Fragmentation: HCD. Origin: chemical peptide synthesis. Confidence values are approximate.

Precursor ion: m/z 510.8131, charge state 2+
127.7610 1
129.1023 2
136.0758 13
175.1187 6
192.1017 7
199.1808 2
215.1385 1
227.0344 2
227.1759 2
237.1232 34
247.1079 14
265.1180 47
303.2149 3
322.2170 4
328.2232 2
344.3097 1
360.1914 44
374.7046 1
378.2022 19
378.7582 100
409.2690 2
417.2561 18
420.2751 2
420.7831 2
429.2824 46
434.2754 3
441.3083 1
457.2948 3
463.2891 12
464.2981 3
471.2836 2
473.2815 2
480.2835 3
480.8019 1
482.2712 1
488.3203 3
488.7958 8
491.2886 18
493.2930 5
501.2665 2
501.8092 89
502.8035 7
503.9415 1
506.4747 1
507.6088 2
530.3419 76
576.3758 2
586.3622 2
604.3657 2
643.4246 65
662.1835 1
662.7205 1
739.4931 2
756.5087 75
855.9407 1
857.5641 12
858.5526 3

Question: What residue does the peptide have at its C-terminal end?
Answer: Arginine (R)

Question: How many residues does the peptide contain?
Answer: The peptide has 8 residues.

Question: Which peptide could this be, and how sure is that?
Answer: YTLIINKR
Reliability: high

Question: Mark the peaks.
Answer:
* 136.08 = Y immonium
* 175.12 = y1
* 199.18 = internal-LI-CO
* 215.14 = internal-TL
* 227.18 = internal-LI
* 237.12 = a2
* 247.11 = b2-H2O
* 265.12 = b2
* 303.21 = y2
* 322.22 = y5²⁺
* 328.22 = internal-TLI
* 360.19 = b3-H2O
* 378.20 = b3
* 378.76 = y6²⁺
* 417.26 = y3
* 420.28 = y7-H2O²⁺
* 429.28 = y7²⁺
* 441.31 = internal-TLII
* 463.29 = a4
* 473.28 = b4-H2O
* 491.29 = b4
* 501.81 = parent-H2O²⁺
* 530.34 = y4
* 576.38 = a5
* 586.36 = b5-H2O
* 604.37 = b5
* 643.42 = y5
* 756.51 = y6
* 857.56 = y7

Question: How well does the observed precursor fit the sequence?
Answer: The m/z calculates to 510.8137, so the error is -1.1 ppm.

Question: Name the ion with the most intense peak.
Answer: m/z 378.7582 = y6²⁺; the last 6 residues (LIINKR), charge 2+.

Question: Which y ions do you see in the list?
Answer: y1, y2, y3, y4, y5, y6 and y7.

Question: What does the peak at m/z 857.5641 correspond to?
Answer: You are looking at y7 at m/z 857.5641, which corresponds to the last 7 residues (TLIINKR), charge 1+.